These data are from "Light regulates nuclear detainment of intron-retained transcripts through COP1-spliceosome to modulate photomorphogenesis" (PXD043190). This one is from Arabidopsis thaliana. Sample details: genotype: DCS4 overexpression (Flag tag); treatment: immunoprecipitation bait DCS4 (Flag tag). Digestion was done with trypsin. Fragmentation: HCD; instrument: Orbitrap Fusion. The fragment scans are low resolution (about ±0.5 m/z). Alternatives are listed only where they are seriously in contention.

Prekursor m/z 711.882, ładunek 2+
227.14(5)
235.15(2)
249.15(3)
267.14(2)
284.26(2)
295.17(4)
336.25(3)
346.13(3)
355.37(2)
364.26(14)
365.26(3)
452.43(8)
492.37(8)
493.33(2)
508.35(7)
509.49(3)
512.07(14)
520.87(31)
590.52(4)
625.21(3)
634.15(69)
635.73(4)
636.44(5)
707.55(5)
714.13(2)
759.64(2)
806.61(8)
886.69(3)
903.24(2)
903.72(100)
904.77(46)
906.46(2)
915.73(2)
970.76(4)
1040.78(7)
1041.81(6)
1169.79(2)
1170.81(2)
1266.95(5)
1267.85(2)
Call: GVPEHPVAQPVHR (99%)
Chemical formula: C63H99N21O17 | Monoisotopic mass: 1421.7528 Da | Cleavages seen: 8 of 12 | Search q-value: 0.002 | Neutral mass: 1421.749 Da | Specificity: one end was not made by the enzyme
Labelled peaks: 295.17 [y2-17], 355.37 [a4], 452.43 [y8^2+], 492.37 [a5], 508.35 [y4], 509.49 [y4 iso1], 512.07 [y9-18^2+], 520.87 [y9^2+], 634.15 [y11^2+], 636.44 [y5], 707.55 [y6], 759.64 [a8], 806.61 [y7], 886.69 [y8-17], 903.72 [y8], 904.77 [y8 iso1], 915.73 [b9], 1040.78 [y9], 1041.81 [y9 iso1], 1169.79 [y10], 1266.95 [y11], 1267.85 [y11 iso1]